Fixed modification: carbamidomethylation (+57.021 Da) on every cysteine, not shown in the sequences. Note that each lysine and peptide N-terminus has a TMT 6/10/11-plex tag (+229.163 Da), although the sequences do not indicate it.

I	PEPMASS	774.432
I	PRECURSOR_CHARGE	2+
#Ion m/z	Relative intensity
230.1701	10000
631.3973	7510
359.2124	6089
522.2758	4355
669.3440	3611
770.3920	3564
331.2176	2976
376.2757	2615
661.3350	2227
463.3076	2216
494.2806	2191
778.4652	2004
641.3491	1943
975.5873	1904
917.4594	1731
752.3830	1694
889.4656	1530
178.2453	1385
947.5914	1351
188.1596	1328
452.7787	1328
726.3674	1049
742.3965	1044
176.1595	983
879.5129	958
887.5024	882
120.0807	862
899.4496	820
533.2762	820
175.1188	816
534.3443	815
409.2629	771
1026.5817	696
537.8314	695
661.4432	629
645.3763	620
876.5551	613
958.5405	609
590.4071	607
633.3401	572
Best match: EYFTFPASK (high)
Calculated mass: 1546.8437 Da
Protein: Afadin (AFDN, P55196)
Residues: 1229-1237
Taxon: Homo sapiens
Interpreted peaks:
| m/z | ion |
|---|---|
| 376.2757 | y_1 +K |
| 463.3076 | y_2 +S |
| 534.3443 | y_3 +A |
| 631.3973 | y_4 +P |
| 778.4652 | y_5 +F |
| 879.5129 | y_6 +T |
| 1026.5817 | y_7 +F |
| 359.2124 | b_1 +E |
| 522.2758 | b_2 +Y |
| 669.3440 | b_3 +F |
| 770.3920 | b_4 +T |
| 917.4594 | b_5 +F |
| 752.3830 | b_4-18 |
| 899.4496 | b_5-18 |
| 331.2176 | a_1 |
| 494.2806 | a_2 |
| 641.3491 | a_3 |
| 742.3965 | a_4 |
| 889.4656 | a_5 |
| 120.0807 | imm F |
| 230.1701 | tag ion |

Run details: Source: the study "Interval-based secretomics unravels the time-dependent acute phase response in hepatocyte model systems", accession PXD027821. Sample: Homo sapiens. The sample: material: secretome (cell culture supernatant). Digested with trypsin. Instrument used: Q Exactive.